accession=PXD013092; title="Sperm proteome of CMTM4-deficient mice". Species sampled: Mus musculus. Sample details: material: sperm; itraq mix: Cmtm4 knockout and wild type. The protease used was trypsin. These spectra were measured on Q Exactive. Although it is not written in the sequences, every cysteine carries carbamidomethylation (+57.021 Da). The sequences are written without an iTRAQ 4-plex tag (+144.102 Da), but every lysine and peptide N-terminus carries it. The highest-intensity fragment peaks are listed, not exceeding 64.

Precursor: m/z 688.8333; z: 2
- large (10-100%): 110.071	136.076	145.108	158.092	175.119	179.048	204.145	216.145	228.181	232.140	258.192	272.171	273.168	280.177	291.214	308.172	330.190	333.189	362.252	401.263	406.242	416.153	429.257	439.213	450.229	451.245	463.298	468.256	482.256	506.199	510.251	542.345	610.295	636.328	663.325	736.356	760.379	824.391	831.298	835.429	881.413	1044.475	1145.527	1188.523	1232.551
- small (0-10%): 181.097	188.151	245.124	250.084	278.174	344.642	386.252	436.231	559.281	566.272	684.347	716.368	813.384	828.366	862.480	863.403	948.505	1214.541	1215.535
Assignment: STYGGMSVTSSR (prob. 0.99)
Modifications: only the fixed ones | Theoretical neutral mass: 1375.6524 Da | Matched intensity: 31% | Observed mass: 1375.652 Da | Residues whose order the peaks leave open: T9-S11
Peak labels:
m/z 175.119: y(1)
m/z 450.229: y(4)
m/z 636.328: y(6)
m/z 824.391: y(8)
m/z 881.413: y(9)
m/z 1044.475: y(10)
m/z 1145.527: y(11)
m/z 232.140: b(1)
m/z 333.189: b(2)
m/z 610.295: b(5)
m/z 828.366: b(7)
m/z 158.092: y(1)-17
m/z 245.124: y(2)-17
m/z 863.403: y(9)-18
m/z 204.145: a(1)
m/z 468.256: a(3)
m/z 136.076: imm. Y
m/z 145.108: tag ion